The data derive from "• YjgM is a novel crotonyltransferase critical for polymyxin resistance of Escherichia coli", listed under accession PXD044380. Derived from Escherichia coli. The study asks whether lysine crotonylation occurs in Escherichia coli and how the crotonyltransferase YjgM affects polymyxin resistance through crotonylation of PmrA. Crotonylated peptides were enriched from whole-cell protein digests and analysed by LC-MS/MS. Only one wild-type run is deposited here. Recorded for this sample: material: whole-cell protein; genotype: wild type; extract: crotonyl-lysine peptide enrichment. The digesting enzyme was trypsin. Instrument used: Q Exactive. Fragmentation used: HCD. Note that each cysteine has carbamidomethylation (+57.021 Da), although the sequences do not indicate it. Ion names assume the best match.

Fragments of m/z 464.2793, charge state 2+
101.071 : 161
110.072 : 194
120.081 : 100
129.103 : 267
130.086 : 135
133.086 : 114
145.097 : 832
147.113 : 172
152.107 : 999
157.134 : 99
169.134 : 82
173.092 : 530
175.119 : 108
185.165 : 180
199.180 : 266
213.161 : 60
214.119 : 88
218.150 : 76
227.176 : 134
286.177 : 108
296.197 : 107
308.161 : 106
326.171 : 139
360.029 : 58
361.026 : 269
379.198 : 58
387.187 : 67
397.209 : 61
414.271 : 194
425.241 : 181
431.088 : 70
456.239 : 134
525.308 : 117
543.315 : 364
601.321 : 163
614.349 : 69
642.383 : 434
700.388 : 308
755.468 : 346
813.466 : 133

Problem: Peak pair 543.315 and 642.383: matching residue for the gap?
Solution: Observed 99.068, residue mass 99.068, matched to valine (V).

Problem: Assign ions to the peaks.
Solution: 147.113 [y1 +K], 218.150 [y2 +A], 414.271 [y3 +K(+68.03)], 543.315 [y4 +E], 642.383 [y5 +V], 755.468 [y6 +L], 173.092 [b2 +TA], 286.177 [b3 +L], 129.103 [y1-H2O], 130.086 [y1-NH3], 525.308 [y4-H2O], 145.097 [a2], 185.165 [internal LV-CO], 213.161 [internal LV], 308.161 [internal EK(+68.03)-H2O], 326.171 [internal EK(+68.03)], 379.198 [internal EK(+68.03)A-H2O], 397.209 [internal EK(+68.03)A], 425.241 [internal VEK(+68.03)]

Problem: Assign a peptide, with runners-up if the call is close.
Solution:
#1 TALVEK(+68.03)AK (prob. 0.90)

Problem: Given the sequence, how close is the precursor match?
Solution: The expected m/z is 464.2791, making the error +0.4 ppm.

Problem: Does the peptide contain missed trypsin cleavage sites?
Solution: No.